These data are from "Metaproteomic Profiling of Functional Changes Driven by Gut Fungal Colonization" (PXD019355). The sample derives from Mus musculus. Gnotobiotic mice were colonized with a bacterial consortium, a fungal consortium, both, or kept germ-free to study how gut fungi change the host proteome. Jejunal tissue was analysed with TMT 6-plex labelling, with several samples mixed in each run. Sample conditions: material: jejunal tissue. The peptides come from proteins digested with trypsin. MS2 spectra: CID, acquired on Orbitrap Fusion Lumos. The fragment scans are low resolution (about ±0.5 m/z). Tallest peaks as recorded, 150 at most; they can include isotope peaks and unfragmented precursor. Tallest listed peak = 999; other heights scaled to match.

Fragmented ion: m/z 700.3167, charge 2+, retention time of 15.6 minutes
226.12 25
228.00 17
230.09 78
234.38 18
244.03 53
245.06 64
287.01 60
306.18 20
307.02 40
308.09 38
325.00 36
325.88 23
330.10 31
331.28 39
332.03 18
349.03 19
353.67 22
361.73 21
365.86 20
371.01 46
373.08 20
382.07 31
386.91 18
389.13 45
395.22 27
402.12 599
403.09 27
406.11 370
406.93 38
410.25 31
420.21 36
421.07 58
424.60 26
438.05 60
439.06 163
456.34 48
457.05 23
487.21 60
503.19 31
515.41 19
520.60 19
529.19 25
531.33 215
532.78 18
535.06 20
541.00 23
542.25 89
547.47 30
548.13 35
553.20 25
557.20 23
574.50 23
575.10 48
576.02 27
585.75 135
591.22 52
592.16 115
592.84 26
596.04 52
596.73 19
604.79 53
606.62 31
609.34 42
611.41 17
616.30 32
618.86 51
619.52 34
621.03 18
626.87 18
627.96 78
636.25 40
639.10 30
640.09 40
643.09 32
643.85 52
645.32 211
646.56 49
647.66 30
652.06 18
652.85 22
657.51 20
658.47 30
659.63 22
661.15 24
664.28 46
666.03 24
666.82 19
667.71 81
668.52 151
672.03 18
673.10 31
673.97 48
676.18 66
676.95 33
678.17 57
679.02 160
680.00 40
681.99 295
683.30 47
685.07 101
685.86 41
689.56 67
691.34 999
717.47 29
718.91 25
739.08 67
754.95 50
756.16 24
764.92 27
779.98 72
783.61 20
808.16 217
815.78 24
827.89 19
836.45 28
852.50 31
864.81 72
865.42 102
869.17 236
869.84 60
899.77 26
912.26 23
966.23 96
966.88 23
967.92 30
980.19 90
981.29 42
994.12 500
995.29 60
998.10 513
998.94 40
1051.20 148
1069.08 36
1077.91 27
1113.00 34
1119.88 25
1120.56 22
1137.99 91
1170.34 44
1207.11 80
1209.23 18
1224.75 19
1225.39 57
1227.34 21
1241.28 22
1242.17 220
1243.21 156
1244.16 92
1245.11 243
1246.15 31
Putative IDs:
- [TMT6plex]-GDENYGEGSSR, probability 99%
Elemental formula: C53[13C]4H87N16[15N]O24
Monoisotopic mass: 1398.6214 Da
Error: -1.9 ppm
Protein match: Aconitate hydratase, mitochondrial (Aco2, Q99KI0)
Taxon: Mus musculus
Measured neutral mass: 1398.619 Da
Specificity: one end was not made by the enzyme
What each peak is:
precursor-H2O 2+: 691.34
b2: 402.12
y9: 998.10
b7: 994.12
y4: 406.11
y8: 869.17
b5: 808.16
b3: 531.33
b4: 645.32
b8: 1051.20
y6: 592.16
b6: 865.42
a7: 966.23
y9-H2O: 980.19
b7 isotope: 995.29
b1: 287.01
b10: 1225.39
y2-H2O: 244.03
y9 isotope: 998.94
y4 isotope: 406.93
a3: 503.19
b2 isotope: 403.09